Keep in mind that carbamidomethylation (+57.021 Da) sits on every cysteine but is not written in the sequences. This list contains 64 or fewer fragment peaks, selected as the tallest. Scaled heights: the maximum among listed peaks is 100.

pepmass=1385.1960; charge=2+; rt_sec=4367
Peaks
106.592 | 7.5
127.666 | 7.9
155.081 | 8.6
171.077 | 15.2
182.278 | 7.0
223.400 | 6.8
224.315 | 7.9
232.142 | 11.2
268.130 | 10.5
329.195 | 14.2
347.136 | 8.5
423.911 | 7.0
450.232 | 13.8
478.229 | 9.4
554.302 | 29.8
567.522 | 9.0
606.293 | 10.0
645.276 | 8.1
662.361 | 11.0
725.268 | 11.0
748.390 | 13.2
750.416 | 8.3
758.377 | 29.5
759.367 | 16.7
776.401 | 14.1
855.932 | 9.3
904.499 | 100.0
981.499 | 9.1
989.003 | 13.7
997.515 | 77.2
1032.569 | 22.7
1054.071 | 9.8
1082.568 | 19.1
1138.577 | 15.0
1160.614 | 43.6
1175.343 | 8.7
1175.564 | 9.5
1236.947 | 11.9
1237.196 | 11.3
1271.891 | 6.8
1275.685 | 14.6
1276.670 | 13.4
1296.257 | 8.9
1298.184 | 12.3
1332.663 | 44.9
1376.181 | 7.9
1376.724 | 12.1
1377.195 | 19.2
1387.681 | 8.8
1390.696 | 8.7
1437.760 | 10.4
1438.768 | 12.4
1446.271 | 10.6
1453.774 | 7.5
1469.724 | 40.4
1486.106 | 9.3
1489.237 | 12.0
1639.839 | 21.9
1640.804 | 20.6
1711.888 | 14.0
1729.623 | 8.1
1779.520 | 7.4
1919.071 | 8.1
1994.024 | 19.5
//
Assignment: GYSGLQGLP(ox)GLAGLHGDQGAPGPVGPAGPR (40%); or anything else (60%)
Observed mass: 2768.377 Da
Fragment assignments:
155.081 PG internal
171.077 P(ox)G internal
329.195 y3
347.136 b4-H2O
450.232 a5
478.229 b5
554.302 y6
606.293 b6
750.416 y8
758.377 b8-H2O
759.367 b8-NH3
776.401 b8
855.932 y19++
904.499 y10
989.003 y22-NH3++
997.515 y22++
1032.569 y12
1054.071 y23++
1082.568 y24++
1160.614 y13
1332.663 y15
1376.181 precursor-H2O++
1437.760 b15
1438.768 b15 13C
1469.724 y16
1639.839 y18
1994.024 y22

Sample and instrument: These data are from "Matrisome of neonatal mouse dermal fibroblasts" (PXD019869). The sample derives from Mus musculus. Sample conditions: material: extracellular matrix deposited by neonatal dermal fibroblasts; genotype: wild type; extract: decellularized matrix, urea solubilized, deglycosylated, Lys-C/trypsin digest. Proteins were digested with trypsin. Which instrument? LTQ Orbitrap Velos.